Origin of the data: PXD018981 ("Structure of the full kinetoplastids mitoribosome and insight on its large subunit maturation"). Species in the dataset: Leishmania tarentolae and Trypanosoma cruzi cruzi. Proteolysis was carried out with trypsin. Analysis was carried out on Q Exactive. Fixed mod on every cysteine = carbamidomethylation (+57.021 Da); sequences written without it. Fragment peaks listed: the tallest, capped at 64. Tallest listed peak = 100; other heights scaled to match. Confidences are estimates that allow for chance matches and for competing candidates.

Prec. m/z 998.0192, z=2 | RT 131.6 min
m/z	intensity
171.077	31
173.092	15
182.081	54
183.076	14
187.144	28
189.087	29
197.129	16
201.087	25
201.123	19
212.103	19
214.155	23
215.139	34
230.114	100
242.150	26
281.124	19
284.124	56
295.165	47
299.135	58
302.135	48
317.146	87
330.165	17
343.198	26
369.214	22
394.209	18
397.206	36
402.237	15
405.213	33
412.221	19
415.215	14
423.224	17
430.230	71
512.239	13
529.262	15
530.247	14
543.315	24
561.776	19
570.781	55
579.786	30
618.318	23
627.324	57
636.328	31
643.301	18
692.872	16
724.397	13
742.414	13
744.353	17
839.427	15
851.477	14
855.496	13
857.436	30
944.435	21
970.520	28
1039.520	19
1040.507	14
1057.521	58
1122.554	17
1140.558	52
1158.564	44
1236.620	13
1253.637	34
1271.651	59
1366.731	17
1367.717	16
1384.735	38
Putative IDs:
#1 EATIDGKDNITLLSTQIY | 99%
PTMs: none
Chemical formula: C87H143N21O32
Monoisotopic mass: 1994.0208 Da
Matched intensity: 80%
Bond coverage: 12 of 17
Measured neutral mass: 1994.024 Da
Order taken from the database: E1-A2, G6-N9, S14-T15
Fragment assignments: 171.077 internal-ST-H2O, 173.092 a(2), 182.081 y(1), 183.076 b(2)-H2O, 187.144 internal-TI-CO, 189.087 internal-ST, 197.129 internal-TI-H2O, 201.087 b(2), 201.123 internal-LS, 212.103 internal-TQ-H2O, 214.155 internal-QI-CO, 215.139 internal-TI, 230.114 internal-TQ, 242.150 internal-QI, 284.124 b(3)-H2O, 295.165 y(2), 299.135 internal-STQ-H2O, 302.135 b(3), 317.146 internal-STQ, 330.165 internal-TID, 343.198 internal-TQI, 397.206 b(4)-H2O, 405.213 y(3)-H2O, 415.215 b(4), 423.224 y(3), 430.230 internal-LSTQ, 512.239 b(5)-H2O, 529.262 b(10)^2, 530.247 b(5), 570.781 b(11)-H2O^2, 579.786 b(11)^2, 627.324 b(12)-H2O^2, 636.328 b(12)^2, 692.872 b(13)^2, 944.435 b(9), 1057.521 b(10), 1140.558 b(11)-H2O, 1158.564 b(11), 1253.637 b(12)-H2O, 1271.651 b(12), 1366.731 b(13)-H2O, 1367.717 b(13)-NH3, 1384.735 b(13)